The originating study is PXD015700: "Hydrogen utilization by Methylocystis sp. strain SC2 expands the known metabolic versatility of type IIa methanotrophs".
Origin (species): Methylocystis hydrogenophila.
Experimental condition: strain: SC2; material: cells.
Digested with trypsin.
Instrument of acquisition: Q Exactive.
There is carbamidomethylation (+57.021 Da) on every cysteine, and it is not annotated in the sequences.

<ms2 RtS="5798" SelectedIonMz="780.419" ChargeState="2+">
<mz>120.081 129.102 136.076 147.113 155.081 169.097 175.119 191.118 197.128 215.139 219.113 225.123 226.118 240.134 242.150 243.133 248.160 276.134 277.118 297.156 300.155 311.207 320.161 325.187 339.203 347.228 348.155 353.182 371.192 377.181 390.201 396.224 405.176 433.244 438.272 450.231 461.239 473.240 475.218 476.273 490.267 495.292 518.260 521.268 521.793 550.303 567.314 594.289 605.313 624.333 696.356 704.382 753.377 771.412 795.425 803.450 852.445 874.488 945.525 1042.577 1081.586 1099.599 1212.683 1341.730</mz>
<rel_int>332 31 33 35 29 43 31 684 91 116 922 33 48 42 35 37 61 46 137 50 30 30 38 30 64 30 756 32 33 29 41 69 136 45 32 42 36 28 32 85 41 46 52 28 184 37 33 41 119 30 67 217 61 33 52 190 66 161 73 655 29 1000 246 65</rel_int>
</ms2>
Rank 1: AFEIGPAAVVEEVTK
Chance of being right: 0.70
Also possible: AFEIGAPAVVEEVTK [0.05]
Two adjacent residues could be the other way round.
Observed mass: 1558.823 Da
Interpreted peaks, taking the likeliest candidate: 120.081: F immonium, 129.102: y1-H2O, 147.113: y1, 155.081: internal-GP, 169.097: internal-PA, 191.118: a2, 215.139: internal-EI-CO, 219.113: b2, 225.123: internal-EI-H2O, 226.118: internal-GPA, 240.134: internal-PAA, 242.150: internal-AAV, 243.133: internal-EI, 248.160: y2, 277.118: internal-FE, 297.156: internal-GPAA, 300.155: internal-EIG, 320.161: a3, 339.203: internal-IGPA, 347.228: y3, 348.155: b3, 390.201: internal-FEI, 433.244: a4, 438.272: internal-PAAVV, 461.239: b4, 476.273: y4, 490.267: a5, 518.260: b5, 521.793: y10++, 550.303: y11++, 567.314: internal-PAAVVE, 605.313: y5, 704.382: y6, 771.412: p-H2O++, 803.450: y7, 874.488: y8, 945.525: y9, 1042.577: y10, 1081.586: y11-H2O, 1099.599: y11, 1212.683: y12, 1341.730: y13